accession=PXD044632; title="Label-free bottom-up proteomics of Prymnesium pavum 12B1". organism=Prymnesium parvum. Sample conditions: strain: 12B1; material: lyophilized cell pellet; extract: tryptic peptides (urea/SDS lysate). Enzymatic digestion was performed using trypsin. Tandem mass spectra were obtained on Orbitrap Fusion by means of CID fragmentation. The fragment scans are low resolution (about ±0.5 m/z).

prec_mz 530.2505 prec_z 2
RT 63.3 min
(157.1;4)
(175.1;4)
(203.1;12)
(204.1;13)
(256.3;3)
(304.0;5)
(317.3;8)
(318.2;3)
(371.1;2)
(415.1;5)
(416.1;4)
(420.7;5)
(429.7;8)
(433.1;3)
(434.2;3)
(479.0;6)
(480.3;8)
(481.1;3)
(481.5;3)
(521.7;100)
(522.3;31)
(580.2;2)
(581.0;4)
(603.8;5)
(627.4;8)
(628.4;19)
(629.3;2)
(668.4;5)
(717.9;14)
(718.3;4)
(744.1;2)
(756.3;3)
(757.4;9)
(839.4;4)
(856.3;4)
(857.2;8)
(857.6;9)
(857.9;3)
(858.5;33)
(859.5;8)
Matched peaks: {"a2": 175.1, "b2": 203.1, "y2": 204.1, "b3": 304.0, "y3": 317.3, "b4-H2O": 415.1, "b4": 433.1, "y4": 480.3, "y4 13C": 481.1, "b5": 580.2, "y5": 627.4, "y6": 756.3, "b7": 856.3, "y7": 857.6}
Sequences that fit:
  SDTEFYLGK - 99%
Mods: none
Calculated mass: 1058.4920 Da
Error: -5.3 ppm
Matched intensity: 23%
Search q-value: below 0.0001
From protein: 60S ribosomal protein L35a (AB1Y20_010896, A0AB34ISS4)
Protein's organism: Prymnesium parvum
Measured neutral mass: 1058.486 Da